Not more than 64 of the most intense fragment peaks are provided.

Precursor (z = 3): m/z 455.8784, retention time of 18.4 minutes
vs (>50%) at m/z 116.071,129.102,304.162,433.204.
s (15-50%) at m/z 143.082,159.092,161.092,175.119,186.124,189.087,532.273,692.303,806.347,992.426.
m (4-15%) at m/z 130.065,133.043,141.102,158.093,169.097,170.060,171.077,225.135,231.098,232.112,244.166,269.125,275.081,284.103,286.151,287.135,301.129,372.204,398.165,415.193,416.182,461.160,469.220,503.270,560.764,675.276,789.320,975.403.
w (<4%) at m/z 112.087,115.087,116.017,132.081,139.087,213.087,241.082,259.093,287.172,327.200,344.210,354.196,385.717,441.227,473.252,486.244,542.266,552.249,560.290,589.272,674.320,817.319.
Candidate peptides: {"STGKWNC[Carbamidomethyl]VEER": "99%"}
Elemental formula: C56H88N18O20S | Matched intensity: 64% | Bond coverage: 9 of 10 | Observed mass: 1364.613 Da | Residues whose order the peaks leave open: S1-T2
Interpreted peaks:
- y1+, 175.119
- y2+, 304.162
- y3+, 433.204
- y4+, 532.273
- y5+, 692.303
- y6+, 806.347
- y7+, 992.426
- y8++, 560.764
- y9++, 589.272
- b2+, 189.087
- b6+, 674.320
- y1-NH3+, 158.093
- y2-H2O+, 286.151
- y2-NH3+, 287.135
- y3-H2O+, 415.193
- y3-NH3+, 416.182
- y5-NH3+, 675.276
- y6-NH3+, 789.320
- y7-NH3+, 975.403
- y8-NH3++, 552.249
- b2-H2O+, 171.077
- a2+, 161.092
- internal GK, 186.124
- internal EE-CO, 231.098
- internal EE-H2O, 241.082
- internal EE, 259.093
- internal NC[Carbamidomethyl], 275.081
- internal TGK, 287.172
- internal WN, 301.129
- internal GKW, 372.204
- internal WNC[Carbamidomethyl], 461.160
- internal TGKW, 473.252
- internal GKWN, 486.244
- immonium R-NH3, 112.087
- immonium C(cam), 133.043
- immonium W, 159.092

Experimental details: The sample: run type: standard. Ion dissociation was performed by HCD. No biological sample was used; the peptides were synthesised.